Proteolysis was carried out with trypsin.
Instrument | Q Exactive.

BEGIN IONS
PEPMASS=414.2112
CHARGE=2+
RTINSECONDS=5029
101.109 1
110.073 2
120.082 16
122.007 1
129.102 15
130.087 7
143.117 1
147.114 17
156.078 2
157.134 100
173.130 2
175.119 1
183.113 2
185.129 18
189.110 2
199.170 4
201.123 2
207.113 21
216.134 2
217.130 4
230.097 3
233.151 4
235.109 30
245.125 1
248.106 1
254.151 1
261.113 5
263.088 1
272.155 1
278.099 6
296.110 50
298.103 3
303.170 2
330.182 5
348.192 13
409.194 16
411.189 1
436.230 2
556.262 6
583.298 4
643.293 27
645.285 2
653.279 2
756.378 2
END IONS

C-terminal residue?
Lysine, K.

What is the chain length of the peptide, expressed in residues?
7 residues in total.

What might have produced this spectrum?
ALSFIC[+45.9877]K (0.99)

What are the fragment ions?
y1 at 147.114 | y2 at 296.110 | y3 at 409.194 | y4 at 556.262 | y5 at 643.293 | y6 at 756.378 | b2 at 185.129 | y1-H2O at 129.102 | y1-NH3 at 130.087 | y2-H2O at 278.099 | b3-H2O at 254.151 | a2 at 157.134 | internal-LS-CO at 173.130 | internal-LS-H2O at 183.113 | internal-LS at 201.123 | internal-SF-CO at 207.113 | internal-SF at 235.109 | internal-IC[+45.9877] at 263.088 | internal-LSF-H2O at 330.182 | internal-LSF at 348.192 | K immonium at 101.109 | F immonium at 120.082